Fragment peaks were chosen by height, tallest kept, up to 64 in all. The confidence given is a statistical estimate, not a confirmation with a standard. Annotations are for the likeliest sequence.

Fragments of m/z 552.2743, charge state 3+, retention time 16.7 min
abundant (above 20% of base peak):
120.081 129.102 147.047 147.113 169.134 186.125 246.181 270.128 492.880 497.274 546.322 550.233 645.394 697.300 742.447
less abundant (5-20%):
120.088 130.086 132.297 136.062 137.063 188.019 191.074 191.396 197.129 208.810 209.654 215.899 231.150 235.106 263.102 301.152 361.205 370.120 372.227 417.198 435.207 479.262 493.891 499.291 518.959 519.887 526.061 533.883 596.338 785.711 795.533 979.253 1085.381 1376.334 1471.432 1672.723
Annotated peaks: {"y1 +K": 147.113, "y2 +V": 246.181, "y3 +D": 361.205, "y5 +GK": 546.322, "y6 +V": 645.394, "y7 +P": 742.447, "b3 +[Formyl]-MKF": 435.207, "b4 +D": 550.233, "b5 +F": 697.300, "y1-H2O": 129.102, "y1-NH3": 130.086, "b2-H2O": 270.128, "b2-NH3 2+": 136.062, "b3-H2O": 417.198, "int. PV-CO": 169.134, "int. GK": 186.125, "int. PV": 197.129, "int. FD-CO": 235.106, "int. FD": 263.102, "int. GKD": 301.152, "int. PVGKD": 497.274, "int. PVGKDV": 596.338, "imm. F": 120.081}
First choice: [Formyl]-MKFDFDTPVGKDVK
Estimated probability: 0.90
Modified residues: formylation on the N-terminus
Monoisotopic mass: 1653.8072 Da
Share of listed intensity explained: 65%
Neutral mass: 1653.801 Da
Residues whose order the peaks leave open: M1-F3, D6-T7, G10-K11

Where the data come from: The sample: organism: none (cell-free translation system, Escherichia coli components); material: cell-free translation products (peptides). Digestion was done with trypsin. Recorded with HCD fragmentation (instrument: Q Exactive).